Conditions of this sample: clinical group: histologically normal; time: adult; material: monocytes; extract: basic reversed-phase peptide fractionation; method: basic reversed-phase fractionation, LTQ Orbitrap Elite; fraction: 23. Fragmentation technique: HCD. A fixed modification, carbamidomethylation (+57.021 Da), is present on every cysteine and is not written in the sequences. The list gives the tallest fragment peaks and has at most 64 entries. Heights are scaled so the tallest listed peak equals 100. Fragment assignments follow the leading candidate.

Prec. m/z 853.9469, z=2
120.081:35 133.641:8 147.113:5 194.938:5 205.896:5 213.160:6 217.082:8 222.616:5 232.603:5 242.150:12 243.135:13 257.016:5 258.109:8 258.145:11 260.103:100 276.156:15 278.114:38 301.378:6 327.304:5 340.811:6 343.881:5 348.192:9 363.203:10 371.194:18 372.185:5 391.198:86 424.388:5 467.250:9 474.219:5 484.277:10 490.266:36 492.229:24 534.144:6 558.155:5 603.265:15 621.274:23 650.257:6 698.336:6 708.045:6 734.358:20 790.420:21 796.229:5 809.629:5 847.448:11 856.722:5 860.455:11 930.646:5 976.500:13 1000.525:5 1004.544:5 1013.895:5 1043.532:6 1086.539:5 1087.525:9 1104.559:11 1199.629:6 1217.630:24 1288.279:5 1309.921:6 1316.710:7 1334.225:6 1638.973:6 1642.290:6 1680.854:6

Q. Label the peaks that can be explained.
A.
* 147.113 = y1
* 276.156 = y2
* 492.229 = y4
* 621.274 = y5
* 734.358 = y6
* 847.448 = y7
* 976.500 = y8
* 1104.559 = y9
* 1217.630 = y10
* 1316.710 = y11
* 278.114 = b2
* 391.198 = b3
* 490.266 = b4
* 860.455 = b7
* 258.145 = y2-18
* 474.219 = y4-18
* 603.265 = y5-18
* 1086.539 = y9-18
* 1087.525 = y9-17
* 1199.629 = y10-18
* 260.103 = b2-18
* 363.203 = a3
* 213.160 = int. LV
* 217.082 = int. ES
* 242.150 = int. LQ
* 243.135 = int. EI
* 258.109 = int. QE
* 371.194 = int. LQE
* 484.277 = int. LQEI
* 120.081 = F immonium

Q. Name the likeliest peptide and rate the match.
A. (carb)-SFLVLQEILESEEK
Estimated probability: 0.99

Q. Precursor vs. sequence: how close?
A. The mass error is +1.1 ppm, as the calculated m/z is 853.9460.

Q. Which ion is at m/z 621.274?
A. m/z 621.274 = y5; the last 5 residues (ESEEK), charge 1+.